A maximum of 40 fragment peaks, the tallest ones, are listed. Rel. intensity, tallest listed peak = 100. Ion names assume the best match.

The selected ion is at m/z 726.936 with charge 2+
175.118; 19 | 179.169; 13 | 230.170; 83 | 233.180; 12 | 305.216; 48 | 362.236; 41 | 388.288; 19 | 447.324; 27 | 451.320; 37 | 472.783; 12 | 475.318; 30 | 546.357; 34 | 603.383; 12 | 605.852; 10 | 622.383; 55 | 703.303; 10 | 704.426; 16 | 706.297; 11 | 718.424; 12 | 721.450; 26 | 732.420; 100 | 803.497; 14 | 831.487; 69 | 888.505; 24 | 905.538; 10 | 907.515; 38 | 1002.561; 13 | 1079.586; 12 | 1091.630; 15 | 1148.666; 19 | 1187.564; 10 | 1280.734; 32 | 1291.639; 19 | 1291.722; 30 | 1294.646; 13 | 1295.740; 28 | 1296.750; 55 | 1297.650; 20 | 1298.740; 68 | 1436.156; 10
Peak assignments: intact tag (305.216), b1 (362.236), a2 (447.324), y1 (451.320), b2 (475.318), b3 (546.357), b4 (603.383), y3 (622.383), y4-NH3 (704.426), precursor-NH3++ (718.424), y4 (721.450), b5 (732.420), a6 (803.497), b6 (831.487), b7 (888.505), y6 (907.515), b8 (1002.561), y8 (1091.630)
Best candidate: (+304.21)-GLAGEVGNK(+304.21)
Conf.: 0.99
Mods: a TMTpro tag on the N-terminus and a TMTpro tag on K9; Calculated monoisotopic mass: 1451.8593 Da; Matched intensity: 54%; Cleavages seen: 8 of 8; From protein: Collagen alpha-2(VI) chain (COL6A2, P12110); Residues: 454-462; Measured neutral mass: 1451.857 Da; Order not fixed by the main ion series: none

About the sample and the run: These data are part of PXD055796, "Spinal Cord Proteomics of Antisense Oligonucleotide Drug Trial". Material from Homo sapiens was analysed. Sample details: run type: fraction series; material: spinal cord tissue; extract: high-pH reversed-phase peptide fraction; fraction: 87. Proteins were digested with trypsin. The instrument was Orbitrap Astral, and the fragmentation method was HCD.